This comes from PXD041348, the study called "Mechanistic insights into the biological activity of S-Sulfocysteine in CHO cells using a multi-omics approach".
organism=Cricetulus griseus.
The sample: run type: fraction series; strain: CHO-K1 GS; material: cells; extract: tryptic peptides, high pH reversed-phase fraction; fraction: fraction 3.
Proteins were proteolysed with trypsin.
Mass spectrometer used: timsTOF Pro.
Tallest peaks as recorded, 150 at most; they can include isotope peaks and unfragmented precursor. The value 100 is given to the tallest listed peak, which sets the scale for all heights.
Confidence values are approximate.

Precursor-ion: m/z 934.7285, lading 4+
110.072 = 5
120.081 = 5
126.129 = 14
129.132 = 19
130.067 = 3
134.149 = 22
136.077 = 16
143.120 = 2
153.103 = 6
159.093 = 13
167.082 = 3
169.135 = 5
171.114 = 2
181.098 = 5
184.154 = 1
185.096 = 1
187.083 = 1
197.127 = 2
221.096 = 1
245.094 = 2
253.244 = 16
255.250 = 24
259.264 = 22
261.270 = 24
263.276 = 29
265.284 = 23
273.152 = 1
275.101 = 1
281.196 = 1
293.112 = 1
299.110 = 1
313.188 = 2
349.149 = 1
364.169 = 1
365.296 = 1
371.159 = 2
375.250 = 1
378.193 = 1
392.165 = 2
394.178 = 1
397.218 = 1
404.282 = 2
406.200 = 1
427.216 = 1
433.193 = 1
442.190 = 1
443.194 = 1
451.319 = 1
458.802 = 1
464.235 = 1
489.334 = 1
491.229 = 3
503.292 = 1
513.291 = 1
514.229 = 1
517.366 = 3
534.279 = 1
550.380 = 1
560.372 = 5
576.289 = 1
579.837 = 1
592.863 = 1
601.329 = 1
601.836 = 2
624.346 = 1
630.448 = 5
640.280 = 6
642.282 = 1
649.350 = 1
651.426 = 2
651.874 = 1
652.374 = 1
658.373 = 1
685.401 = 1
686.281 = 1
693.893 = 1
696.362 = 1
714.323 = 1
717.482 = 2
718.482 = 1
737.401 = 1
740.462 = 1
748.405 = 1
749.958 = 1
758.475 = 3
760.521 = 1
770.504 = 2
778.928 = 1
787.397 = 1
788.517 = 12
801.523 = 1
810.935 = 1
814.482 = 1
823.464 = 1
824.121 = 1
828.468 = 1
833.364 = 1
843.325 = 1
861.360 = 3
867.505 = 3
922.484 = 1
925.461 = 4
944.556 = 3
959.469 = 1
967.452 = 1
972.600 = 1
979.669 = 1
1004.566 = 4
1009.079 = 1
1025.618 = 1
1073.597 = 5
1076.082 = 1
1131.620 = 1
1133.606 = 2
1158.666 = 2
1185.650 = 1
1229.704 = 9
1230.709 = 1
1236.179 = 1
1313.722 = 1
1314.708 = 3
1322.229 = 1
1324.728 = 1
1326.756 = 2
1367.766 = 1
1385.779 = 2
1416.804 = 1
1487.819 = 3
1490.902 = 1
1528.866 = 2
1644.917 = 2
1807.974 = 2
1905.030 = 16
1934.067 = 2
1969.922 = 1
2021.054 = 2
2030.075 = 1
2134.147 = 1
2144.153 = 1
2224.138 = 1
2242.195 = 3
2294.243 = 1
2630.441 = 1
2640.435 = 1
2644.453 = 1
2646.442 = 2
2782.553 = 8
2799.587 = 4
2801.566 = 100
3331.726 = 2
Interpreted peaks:
* 110.072 = immonium H
* 120.081 = immonium F
* 126.129 = reporter
* 129.132 = reporter
* 134.149 = reporter
* 136.077 = immonium Y
* 275.101 = b2-H2O
* 293.112 = b2
* 406.200 = b3
* 801.523 = y4
* 824.121 = y19³⁺
* 1025.618 = y6
* 1324.728 = y9-NH3
* 1644.917 = y12
* 1807.974 = y13
* 1905.030 = y14
* 2242.195 = y17-H2O
Best hit: [+42.0106]-SYIPVAEDSDFPIQNLPYGVFSTQSHPK[+304.2071]PR
Conf.: 60%
Other contenders: -
Neutral mass: 3734.885 Da
Probable second peptide in the scan: [+304.2071]-ALAPTWEQLALGLEHSETVK[+304.2071], 3+, precursor 934.52. Ions: y1 451.319, b2 489.334, b3 560.372, b5 758.475, y5 867.505, b6 944.556, y6 1004.566, b7 1073.597, y7 1133.606, b10 1385.779, y10 1416.804